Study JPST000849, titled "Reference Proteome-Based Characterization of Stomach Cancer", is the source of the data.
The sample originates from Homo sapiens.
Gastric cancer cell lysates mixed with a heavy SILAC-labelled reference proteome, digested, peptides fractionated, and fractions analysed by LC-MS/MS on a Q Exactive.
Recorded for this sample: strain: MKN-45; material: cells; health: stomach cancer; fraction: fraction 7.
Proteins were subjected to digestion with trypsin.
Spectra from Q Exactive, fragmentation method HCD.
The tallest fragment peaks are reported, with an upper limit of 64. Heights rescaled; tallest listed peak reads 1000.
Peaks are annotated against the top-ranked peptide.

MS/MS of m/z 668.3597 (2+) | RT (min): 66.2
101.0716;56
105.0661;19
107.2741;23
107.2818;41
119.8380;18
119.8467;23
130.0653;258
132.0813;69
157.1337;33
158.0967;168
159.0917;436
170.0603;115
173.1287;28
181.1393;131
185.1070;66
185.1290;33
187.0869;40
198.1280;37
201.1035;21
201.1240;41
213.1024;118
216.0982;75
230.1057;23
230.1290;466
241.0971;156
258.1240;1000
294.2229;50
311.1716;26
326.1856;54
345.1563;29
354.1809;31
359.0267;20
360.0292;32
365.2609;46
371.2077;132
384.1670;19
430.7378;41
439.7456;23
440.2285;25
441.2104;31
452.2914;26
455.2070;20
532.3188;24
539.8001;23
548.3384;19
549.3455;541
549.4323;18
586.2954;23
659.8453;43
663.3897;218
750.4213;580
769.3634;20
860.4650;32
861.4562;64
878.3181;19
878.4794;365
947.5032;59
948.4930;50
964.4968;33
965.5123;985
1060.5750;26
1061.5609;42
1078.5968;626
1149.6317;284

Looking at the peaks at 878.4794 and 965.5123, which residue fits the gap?
That is a gap of 87.0329, so it matches serine (S) (residue mass 87.0320).

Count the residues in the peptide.
12 amino acid residues.

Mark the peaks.
181.1393 y1, 294.2229 y2, 365.2609 y3, 452.2914 y4, 549.3455 y5, 663.3897 y6, 750.4213 y7, 878.4794 y8, 439.7456 y8²⁺, 965.5123 y9, 1078.5968 y10, 539.8001 y10²⁺, 1149.6317 y11, 258.1240 b2, 371.2077 b3, 586.2954 b5, 532.3188 y5-NH3, 860.4650 y8-H2O, 861.4562 y8-NH3, 430.7378 y8-H2O²⁺, 947.5032 y9-H2O, 948.4930 y9-NH3, 1061.5609 y10-NH3, 440.2285 b4-H2O, 769.3634 b7-H2O, 230.1290 a2, 659.8453 precursor-NH3²⁺, 157.1337 internal AL-CO, 173.1287 internal LS-CO, 185.1290 internal AL, 201.1240 internal LS, 216.0982 internal SQ, 101.0716 Imm-Q, 159.0917 Imm-W

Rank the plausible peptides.
WALSQSNPSALR(+6) (confidence 99%)

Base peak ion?
The annotation at m/z 258.1240 is b2, which stands for the first 2 residues (WA), charge 1+.

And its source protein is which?
Transitional endoplasmic reticulum ATPase (VCP, P55072), residues 454 to 465.

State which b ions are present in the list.
b2, b3 and b5.